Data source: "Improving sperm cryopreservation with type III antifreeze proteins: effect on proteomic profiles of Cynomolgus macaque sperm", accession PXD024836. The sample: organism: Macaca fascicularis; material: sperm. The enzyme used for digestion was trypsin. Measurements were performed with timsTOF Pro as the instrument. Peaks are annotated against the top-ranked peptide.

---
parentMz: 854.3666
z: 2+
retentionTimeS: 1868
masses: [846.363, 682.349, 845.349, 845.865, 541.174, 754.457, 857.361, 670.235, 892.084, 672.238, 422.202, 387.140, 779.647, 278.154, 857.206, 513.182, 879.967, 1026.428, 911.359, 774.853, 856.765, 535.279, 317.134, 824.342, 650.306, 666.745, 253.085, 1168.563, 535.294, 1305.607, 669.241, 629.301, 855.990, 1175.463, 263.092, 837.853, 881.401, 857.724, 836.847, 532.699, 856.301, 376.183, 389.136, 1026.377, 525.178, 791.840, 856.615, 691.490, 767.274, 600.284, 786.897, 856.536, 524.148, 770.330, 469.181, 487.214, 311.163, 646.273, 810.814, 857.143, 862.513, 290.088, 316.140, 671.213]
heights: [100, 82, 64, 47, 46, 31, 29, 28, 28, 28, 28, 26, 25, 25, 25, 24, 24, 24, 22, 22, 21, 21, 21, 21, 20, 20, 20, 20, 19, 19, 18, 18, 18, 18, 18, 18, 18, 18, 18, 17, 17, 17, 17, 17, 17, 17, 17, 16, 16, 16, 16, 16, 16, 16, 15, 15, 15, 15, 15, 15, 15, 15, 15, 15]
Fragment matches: 278.154: y2, 376.183: int LDF, 422.202: y4, 513.182: a4, 524.148: b4-NH3, 535.294: y5, 541.174: b4, 669.241: b5, 682.349: y6, 845.349: precursor-H2O^2+, 845.865: precursor-NH3^2+, 911.359: b7, 1026.377: b8
Shortlist: {"C(+57.02)QDHQELDFISGMK": "99%"}
Mods: carbamidomethylation on C1; Elemental formula: C71H110N20O25S2; Theoretical neutral mass: 1706.7392 Da; Share of listed intensity explained: 29%; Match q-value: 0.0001; Neutral mass: 1706.719 Da; Order taken from the database: C1-H4, E6-L7, S11-G12, M13-K14